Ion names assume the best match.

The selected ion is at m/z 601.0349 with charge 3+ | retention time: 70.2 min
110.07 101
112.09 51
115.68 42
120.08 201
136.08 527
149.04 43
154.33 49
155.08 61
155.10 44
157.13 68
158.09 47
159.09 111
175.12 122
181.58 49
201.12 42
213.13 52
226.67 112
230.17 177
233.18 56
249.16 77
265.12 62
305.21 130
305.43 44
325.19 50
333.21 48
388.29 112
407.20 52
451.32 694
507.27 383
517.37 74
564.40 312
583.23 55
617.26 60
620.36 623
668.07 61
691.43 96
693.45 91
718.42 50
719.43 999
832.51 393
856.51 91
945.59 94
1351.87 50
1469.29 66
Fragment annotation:
- b4, 719.43
- y1, 451.32
- b3, 620.36
- imm Y, 136.08
- b5, 832.51
- b2, 507.27
- y2, 564.40
- tag ion, 305.21
- a4, 691.43
- b6, 945.59
- y3, 693.45
- y4, 856.51
Leading candidate: (tmtpro)-SDLVLLYELK(tmtpro)
Probability: 99%
Mods: a TMTpro tag on the N-terminus and a TMTpro tag on K10; Elemental formula: C72[13C]14H143N13[15N]4O23; Calculated mass: 1800.0894 Da; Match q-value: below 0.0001; Protein match: DNA methyltransferase 1-associated protein 1 (DMAP1, Q9NPF5); Position in protein: 369-378; Measured neutral mass: 1800.083 Da

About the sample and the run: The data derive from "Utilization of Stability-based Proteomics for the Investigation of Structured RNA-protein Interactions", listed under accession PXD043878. The sample material stems from Homo sapiens. Sample details: strain: LNCaP; material: nuclear lysate. Cleavage enzyme: trypsin. These are HCD spectra acquired on Orbitrap Exploris 480.